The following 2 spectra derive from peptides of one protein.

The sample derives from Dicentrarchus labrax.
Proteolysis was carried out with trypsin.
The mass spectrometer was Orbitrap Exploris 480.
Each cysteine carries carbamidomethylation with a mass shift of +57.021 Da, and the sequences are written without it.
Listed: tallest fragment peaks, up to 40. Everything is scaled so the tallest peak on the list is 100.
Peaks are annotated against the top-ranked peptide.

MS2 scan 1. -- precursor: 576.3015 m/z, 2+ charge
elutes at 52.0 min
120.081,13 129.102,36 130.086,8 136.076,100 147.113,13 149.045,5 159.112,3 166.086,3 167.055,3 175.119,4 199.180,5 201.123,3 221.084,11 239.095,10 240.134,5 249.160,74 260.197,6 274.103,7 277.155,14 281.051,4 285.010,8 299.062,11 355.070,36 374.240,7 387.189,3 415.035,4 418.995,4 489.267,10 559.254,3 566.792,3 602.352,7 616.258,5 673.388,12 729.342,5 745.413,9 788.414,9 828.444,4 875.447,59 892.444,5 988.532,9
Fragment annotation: {"147.113": "y1", "260.197": "y2", "374.240": "y3", "489.267": "y4", "602.352": "y5", "673.388": "y6", "788.414": "y7", "875.447": "y8", "988.532": "y9", "277.155": "b2", "129.102": "y1-H2O", "130.086": "y1-NH3", "249.160": "a2", "201.123": "int(LS)", "274.103": "int(SDA)", "387.189": "int(LSDA)", "136.076": "imm. Y"}
Peptide call: YLSDAIDNIK (99%)

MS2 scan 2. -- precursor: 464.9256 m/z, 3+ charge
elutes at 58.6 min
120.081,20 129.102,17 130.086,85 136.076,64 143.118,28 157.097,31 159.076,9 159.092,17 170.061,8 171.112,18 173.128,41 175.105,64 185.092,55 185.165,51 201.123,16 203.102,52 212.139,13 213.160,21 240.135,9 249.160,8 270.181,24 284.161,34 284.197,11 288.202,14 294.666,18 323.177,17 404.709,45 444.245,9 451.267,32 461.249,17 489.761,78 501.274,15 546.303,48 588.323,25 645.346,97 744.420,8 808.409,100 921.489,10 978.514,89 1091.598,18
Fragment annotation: {"288.202": "y2", "451.267": "y3", "588.323": "y4", "294.666": "y4++", "645.346": "y5", "323.177": "y5++", "808.409": "y6", "404.709": "y6++", "921.489": "y7", "461.249": "y7++", "978.514": "y8", "489.761": "y8++", "1091.598": "y9", "546.303": "y9++", "203.102": "b2", "185.092": "b2-H2O", "284.161": "b3-H2O", "175.105": "a2", "143.118": "int(LG-CO)", "171.112": "int(LG)", "173.128": "int(TV-CO)", "185.165": "int(VL-CO)", "201.123": "int(TV)", "213.160": "int(VL)", "270.181": "int(VLG)", "284.197": "int(LGL)", "136.076": "imm. Y"}
Peptide call: TTVLGLYGHYIR (99%)

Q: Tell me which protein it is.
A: Apolipoprotein A-II (apoa2, A0A8C4DAE6).

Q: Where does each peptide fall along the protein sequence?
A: TTVLGLYGHYIR (107-118), YLSDAIDNIK (124-133).

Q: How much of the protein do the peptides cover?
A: Coverage: 22 of 143 residues, 15%.